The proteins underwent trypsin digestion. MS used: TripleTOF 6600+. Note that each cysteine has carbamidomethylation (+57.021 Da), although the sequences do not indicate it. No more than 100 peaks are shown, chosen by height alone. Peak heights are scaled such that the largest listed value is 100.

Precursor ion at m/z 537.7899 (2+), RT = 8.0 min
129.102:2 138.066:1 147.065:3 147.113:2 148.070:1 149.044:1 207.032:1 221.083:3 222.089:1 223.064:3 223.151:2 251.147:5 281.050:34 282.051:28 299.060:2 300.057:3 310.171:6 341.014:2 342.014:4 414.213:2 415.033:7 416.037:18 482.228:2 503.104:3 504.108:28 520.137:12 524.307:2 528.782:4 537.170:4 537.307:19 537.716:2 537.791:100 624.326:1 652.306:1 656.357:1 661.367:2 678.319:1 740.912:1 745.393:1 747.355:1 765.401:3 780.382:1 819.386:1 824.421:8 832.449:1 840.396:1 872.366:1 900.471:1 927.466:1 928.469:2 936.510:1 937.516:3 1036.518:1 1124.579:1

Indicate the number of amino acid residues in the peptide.
8 amino acid residues.

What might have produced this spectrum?
HLYHTLYK
Estimated probability: 99%
Not ruled out: none

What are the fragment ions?
y1 = 147.113, y2 = 310.171, y4 = 524.307, y5 = 661.367, y6 = 824.421, y7 = 937.516, b2 = 251.147, b3 = 414.213, b6 = 765.401, b7 = 928.469, y1-H2O = 129.102, a2 = 223.151, a7 = 900.471, precursor-H2O++ = 528.782, precursor++ = 537.791

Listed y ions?
y1, y2, y4, y5, y6 and y7.

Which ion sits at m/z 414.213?
m/z 414.213, ion b3, the first 3 residues (HLY), charge 1+.